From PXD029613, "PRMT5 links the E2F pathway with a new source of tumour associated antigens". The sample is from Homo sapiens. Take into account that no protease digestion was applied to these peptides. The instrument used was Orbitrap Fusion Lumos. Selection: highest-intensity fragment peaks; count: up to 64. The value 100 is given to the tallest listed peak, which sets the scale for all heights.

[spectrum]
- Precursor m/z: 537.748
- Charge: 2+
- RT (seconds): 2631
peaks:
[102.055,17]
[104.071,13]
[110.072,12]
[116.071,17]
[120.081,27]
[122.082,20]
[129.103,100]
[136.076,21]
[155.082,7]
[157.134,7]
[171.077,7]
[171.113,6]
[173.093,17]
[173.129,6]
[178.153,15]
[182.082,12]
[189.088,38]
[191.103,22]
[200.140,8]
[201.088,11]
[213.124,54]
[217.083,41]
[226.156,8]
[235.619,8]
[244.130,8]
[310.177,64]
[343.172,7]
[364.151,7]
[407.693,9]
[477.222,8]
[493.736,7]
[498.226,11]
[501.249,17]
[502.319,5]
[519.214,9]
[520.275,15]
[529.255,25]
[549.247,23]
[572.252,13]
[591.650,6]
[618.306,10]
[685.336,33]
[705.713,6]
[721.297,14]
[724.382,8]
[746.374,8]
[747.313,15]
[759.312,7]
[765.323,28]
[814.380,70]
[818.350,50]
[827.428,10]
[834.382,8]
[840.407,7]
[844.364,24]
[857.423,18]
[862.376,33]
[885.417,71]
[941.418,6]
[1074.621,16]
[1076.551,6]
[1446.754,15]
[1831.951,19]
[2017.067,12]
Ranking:
- SEFYHTPPP | 0.99
Chemical formula: C51H67N11O15; Calculated mass: 1073.4818 Da; Bonds covered: 5 of 8; Protein: SPRY domain-containing protein 7 (SPRYD7, Q5W111); Protein positions: 176-184; Organism: Homo sapiens; Neutral mass: 1073.481 Da
Identified fragments: 116.071 is y1; 213.124 is y2; 310.177 is y3; 217.083 is b2; 364.151 is b3; 765.323 is b6; 862.376 is b7; 840.407 is y7-18; 747.313 is b6-18; 844.364 is b7-18; 941.418 is b8-18; 189.088 is a2; 834.382 is a7; 549.247 is int. FYHT; 102.055 is imm(E); 110.072 is imm(H); 120.081 is imm(F); 136.076 is imm(Y)